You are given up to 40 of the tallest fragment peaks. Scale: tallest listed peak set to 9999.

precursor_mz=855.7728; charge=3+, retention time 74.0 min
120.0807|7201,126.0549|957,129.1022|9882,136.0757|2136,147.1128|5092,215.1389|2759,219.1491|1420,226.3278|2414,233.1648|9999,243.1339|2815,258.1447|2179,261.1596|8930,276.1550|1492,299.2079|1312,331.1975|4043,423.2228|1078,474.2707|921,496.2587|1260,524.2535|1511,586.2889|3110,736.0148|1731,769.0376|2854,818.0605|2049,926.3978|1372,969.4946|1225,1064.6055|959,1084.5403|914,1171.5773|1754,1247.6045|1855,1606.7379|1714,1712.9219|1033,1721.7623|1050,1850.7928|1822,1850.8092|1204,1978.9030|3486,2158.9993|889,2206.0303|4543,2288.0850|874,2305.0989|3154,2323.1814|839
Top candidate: ELISNASDALDKIRYESLTDPSK (weak, 60%)
Neutral mass: 2564.297 Da
Fragment annotation: y1-H2O+ at 129.1022, Y immonium at 136.0757, y1+ at 147.1128, a2+ at 215.1389, b2+ at 243.1339, y3+ at 331.1975, y17++ at 969.4946, y21+ at 2323.1814
Probable second peptide in the scan: IFVGGIKEDTEEYNLRDYFEK (3+, m/z 855.75): b2+ at 261.1596, y2+ at 276.1550, y3+ at 423.2228, b5+ at 474.2707, y4+ at 586.2889, y8+ at 1084.5403, y9+ at 1247.6045, y12+ at 1606.7379, y13+ at 1721.7623, y14+ at 1850.8092, y15+ at 1978.9030, y18+ at 2206.0303, y19+ at 2305.0989

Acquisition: Sample organism: Rattus norvegicus. The sample was digested using trypsin. Data acquired on Orbitrap Exploris 480.